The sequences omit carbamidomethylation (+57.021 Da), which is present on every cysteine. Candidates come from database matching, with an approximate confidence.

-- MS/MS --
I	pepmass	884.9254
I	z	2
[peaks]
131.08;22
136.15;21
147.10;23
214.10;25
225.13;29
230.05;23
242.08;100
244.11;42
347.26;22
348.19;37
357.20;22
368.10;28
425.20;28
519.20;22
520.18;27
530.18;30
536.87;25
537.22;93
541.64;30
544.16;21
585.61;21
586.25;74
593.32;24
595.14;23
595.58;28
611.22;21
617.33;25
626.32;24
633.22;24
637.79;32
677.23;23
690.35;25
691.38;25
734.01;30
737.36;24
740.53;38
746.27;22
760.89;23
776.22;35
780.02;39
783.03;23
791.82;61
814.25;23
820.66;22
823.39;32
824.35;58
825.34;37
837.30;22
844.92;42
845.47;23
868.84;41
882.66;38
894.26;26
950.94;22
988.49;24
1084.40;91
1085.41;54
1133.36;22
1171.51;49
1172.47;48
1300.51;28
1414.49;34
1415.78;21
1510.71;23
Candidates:
1. LQINESPYSSICETK (confidence 99%)
Modified residues: only the fixed ones
Elemental formula: C75H121N19O28S
Error: +0.8 ppm
Intensity explained: 41%
Backbone bonds with an ion: 9 of 14
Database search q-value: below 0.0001
Order taken from the database: L1-Q2, P7-Y8, S10-I11, C12-T14
Peak identities:
147.10	y1+
537.22	y4+
737.36	y6+
824.35	y7+
1084.40	y9+
1171.51	y10+
586.25	y10++
1300.51	y11+
1414.49	y12+
242.08	b2+
230.05	y2-H2O+
519.20	y4-H2O+
520.18	y4-NH3+
633.22	y5-NH3+
1510.71	y13-NH3+
225.13	b2-NH3+
214.10	a2+
136.15	imm(Y)
825.34	y7+ iso1
1085.41	y9+ iso1

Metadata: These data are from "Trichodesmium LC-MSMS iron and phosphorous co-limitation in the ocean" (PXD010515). The analysed material came from Trichodesmium erythraeum IMS101. Conditions of this sample: strain: IMS101. Proteolysis was carried out with trypsin. Acquisition instrument: Orbitrap Fusion. Fragment tolerance: 0.5 m/z.